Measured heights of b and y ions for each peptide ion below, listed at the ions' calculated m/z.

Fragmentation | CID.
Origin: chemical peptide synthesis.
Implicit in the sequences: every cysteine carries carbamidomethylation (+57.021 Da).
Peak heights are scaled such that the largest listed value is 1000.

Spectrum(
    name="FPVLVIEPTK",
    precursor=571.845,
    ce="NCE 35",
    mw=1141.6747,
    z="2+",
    peakList={
    245.128: (193, "b_2"),
    248.160: (14, "y_2"),
    294.174: (1, "y_5++"),
    343.708: (6, "y_6++"),
    344.197: (240, "b_3"),
    345.213: (303, "y_3"),
    400.250: (6, "y_7++"),
    449.784: (29, "y_8++"),
    457.281: (253, "b_4"),
    474.256: (214, "y_4"),
    498.310: (779, "y_9++"),
    556.349: (287, "b_5"),
    587.340: (557, "y_5"),
    669.433: (150, "b_6"),
    686.408: (900, "y_6"),
    798.476: (150, "b_7"),
    799.492: (1000, "y_7"),
    895.529: (5, "b_8"),
    898.561: (672, "y_8"),
    995.614: (81, "y_9"),
    996.576: (69, "b_9")
}
)

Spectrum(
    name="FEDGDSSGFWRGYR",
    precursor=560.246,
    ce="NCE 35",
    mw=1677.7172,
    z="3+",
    peakList={
    169.595: (1, "y_2++"),
    175.119: (3, "y_1"),
    198.106: (1, "y_3++"),
    276.156: (3, "y_4++"),
    277.118: (100, "b_2"),
    338.182: (2, "y_2"),
    369.196: (6, "y_5++"),
    392.145: (21, "b_3"),
    395.204: (6, "y_3"),
    442.730: (3, "y_6++"),
    449.167: (7, "b_4"),
    471.241: (14, "y_7++"),
    514.757: (27, "y_8++"),
    551.305: (42, "y_4"),
    558.273: (2, "y_9++"),
    564.194: (1, "b_5"),
    615.786: (27, "y_10++"),
    644.297: (109, "y_11++"),
    651.226: (5, "b_6"),
    671.278: (3, "b_12++"),
    701.810: (1000, "y_12++"),
    738.258: (5, "b_7"),
    752.810: (4, "b_13++"),
    766.332: (120, "y_13++"),
    795.279: (1, "b_8"),
    884.453: (1, "y_6"),
    941.474: (3, "y_7"),
    942.348: (2, "b_9"),
    1230.565: (1, "y_10")
}
)

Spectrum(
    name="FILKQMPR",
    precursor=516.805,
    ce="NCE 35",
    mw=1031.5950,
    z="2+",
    peakList={
    175.119: (45, "y_1"),
    261.160: (390, "b_2"),
    266.139: (5, "y_4++"),
    272.172: (151, "y_2"),
    330.187: (111, "y_5++"),
    374.244: (90, "b_3"),
    381.223: (6, "b_6++"),
    386.729: (969, "y_6++"),
    403.212: (269, "y_3"),
    443.271: (199, "y_7++"),
    502.339: (69, "b_4"),
    531.271: (865, "y_4"),
    630.397: (103, "b_5"),
    659.366: (669, "y_5"),
    761.438: (94, "b_6"),
    772.450: (1000, "y_6"),
    858.491: (16, "b_7"),
    885.534: (15, "y_7")
}
)